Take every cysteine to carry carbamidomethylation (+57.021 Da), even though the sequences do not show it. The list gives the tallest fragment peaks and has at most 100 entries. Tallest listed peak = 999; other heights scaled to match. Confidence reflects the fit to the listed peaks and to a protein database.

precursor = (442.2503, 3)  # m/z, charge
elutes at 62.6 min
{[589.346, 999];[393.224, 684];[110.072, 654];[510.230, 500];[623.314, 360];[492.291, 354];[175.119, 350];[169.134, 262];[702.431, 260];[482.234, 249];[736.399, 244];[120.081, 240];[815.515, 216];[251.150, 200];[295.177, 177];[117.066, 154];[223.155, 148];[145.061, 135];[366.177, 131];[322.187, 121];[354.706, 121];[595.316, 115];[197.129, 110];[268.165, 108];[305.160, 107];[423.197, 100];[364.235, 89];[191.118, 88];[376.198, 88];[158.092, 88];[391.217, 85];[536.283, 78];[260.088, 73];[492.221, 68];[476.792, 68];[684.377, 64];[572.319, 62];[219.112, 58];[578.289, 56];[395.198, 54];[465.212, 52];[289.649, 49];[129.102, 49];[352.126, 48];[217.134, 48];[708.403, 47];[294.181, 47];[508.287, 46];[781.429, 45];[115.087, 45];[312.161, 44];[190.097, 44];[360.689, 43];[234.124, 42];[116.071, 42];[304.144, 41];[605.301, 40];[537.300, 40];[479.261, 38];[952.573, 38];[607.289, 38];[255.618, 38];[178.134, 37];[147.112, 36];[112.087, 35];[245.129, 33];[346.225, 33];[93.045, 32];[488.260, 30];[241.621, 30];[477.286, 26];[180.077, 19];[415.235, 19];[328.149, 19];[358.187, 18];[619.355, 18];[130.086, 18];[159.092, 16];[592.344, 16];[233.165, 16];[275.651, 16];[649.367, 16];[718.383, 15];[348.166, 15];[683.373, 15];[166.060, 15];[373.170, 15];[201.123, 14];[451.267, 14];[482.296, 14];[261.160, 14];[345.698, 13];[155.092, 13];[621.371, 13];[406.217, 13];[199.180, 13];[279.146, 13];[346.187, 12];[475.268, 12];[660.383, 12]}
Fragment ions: {"175.12": "y_1", "322.19": "y_2", "393.22": "y_3", "492.29": "y_4", "589.35": "y_5", "295.18": "y_5²⁺", "702.43": "y_6", "815.52": "y_7", "952.57": "y_8", "476.79": "y_8²⁺", "619.36": "y_11²⁺", "145.06": "b_2", "260.09": "b_3", "373.17": "b_4", "510.23": "b_5", "255.62": "b_5²⁺", "623.31": "b_6", "312.16": "b_6²⁺", "736.40": "b_7", "158.09": "y_1-NH3", "305.16": "y_2-NH3", "376.20": "y_3-NH3", "475.27": "y_4-NH3", "572.32": "y_5-NH3", "492.22": "b_5-H2O", "605.30": "b_6-H2O", "718.38": "b_7-H2O", "117.07": "a_2", "482.23": "a_5", "595.32": "a_6", "708.40": "a_7", "169.13": "internal PV-CO", "191.12": "internal AF-CO", "197.13": "internal PV", "219.11": "internal AF", "223.16": "internal LH-CO", "251.15": "internal LH", "268.17": "internal PVA", "364.24": "internal LHI", "366.18": "internal DLH", "415.24": "internal PVAF", "423.20": "internal GDLH", "479.26": "internal DLHI", "110.07": "imm(H)", "112.09": "imm(R-NH3)", "120.08": "imm(F)"}
Proposed sequence: SGDLHILPVAFR
Assignment confidence: 99%
Calculated mass: 1323.7299 Da; Precursor mass error: -0.6 ppm; Cleavages seen: 11 of 11; From protein: Epidermal growth factor receptor (EGFR, P00533); Position in protein: 366-377; Neutral mass: 1323.729 Da; Order not shown by the fragments: none

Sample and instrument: Species: Homo sapiens. Conditions of this sample: material: cells; treatment: EGF; extract: EGFR immunoprecipitate; method: AP-MS, Q Exactive. The fragmentation method was HCD.